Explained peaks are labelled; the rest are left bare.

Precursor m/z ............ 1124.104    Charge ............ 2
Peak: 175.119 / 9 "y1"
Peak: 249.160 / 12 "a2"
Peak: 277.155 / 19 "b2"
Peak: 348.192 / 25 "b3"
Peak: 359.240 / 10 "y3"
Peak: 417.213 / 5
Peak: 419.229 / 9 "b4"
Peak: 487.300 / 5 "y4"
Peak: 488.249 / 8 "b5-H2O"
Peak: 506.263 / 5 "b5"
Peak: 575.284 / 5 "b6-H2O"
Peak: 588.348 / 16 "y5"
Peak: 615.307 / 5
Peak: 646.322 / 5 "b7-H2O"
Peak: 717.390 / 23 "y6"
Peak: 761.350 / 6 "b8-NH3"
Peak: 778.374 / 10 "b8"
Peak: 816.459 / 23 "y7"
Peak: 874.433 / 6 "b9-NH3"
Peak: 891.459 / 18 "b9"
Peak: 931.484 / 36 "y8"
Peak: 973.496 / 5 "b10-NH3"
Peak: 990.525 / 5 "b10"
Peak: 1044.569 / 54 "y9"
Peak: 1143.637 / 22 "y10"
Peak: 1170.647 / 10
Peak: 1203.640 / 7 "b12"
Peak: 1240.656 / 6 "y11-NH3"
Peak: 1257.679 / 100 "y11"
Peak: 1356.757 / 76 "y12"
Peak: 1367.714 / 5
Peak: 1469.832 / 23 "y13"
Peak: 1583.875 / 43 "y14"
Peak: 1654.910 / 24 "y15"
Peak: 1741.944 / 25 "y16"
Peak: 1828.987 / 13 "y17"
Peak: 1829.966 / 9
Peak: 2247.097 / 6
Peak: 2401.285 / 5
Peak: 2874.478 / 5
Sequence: YLAASSANLVNVLDVETQAIR
Match confidence: confident
Modified residues: none | Formula: C98H163N27O33 | Monoisotopic mass: 2246.1907 Da | Share of listed intensity explained: 93% | Backbone bonds with an ion: 18 of 20 | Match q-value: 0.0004 | Residues whose order the peaks leave open: Y1-L2, A19-I20

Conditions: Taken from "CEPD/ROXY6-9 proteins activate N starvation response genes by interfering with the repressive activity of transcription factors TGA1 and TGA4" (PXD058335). The biological material was derived from Arabidopsis thaliana. The sample: strain: Col-0; material: root; treatment: biotin 150 µM, 1 h; extract: streptavidin pull-down of biotinylated proteins. Protease used: trypsin. The peptides were measured on Q Exactive HF. Fragments with a clear isotope pattern were recalculated as singly charged ions.